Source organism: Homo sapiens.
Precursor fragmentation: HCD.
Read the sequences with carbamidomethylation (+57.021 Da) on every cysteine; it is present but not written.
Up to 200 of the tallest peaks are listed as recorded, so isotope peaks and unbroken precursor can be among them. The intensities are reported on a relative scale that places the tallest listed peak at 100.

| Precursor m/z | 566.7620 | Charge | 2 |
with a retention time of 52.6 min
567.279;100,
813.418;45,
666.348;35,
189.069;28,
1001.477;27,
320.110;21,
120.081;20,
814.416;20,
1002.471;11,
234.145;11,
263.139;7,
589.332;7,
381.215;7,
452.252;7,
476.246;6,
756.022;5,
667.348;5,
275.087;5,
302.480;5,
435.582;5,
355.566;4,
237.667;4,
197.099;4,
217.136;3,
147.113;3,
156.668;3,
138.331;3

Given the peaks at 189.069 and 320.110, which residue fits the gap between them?
Gap 131.041: methionine (M), residue mass 131.040.

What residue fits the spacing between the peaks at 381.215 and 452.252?
The peaks are 71.037 apart, matching alanine (A) with residue mass 71.037.

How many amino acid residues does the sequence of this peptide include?
Length: 10 residues.

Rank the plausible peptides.
MGMFVDAFSK 0.99

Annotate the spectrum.
120.081 imm. F, 147.113 y1, 189.069 b2, 234.145 y2, 320.110 b3, 381.215 y3, 452.252 y4, 666.348 y6, 667.348 y6 13C, 813.418 y7, 814.416 y7 13C, 1001.477 y9

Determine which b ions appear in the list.
b2 and b3.

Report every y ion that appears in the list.
y1, y2, y3, y4, y6, y7 and y9.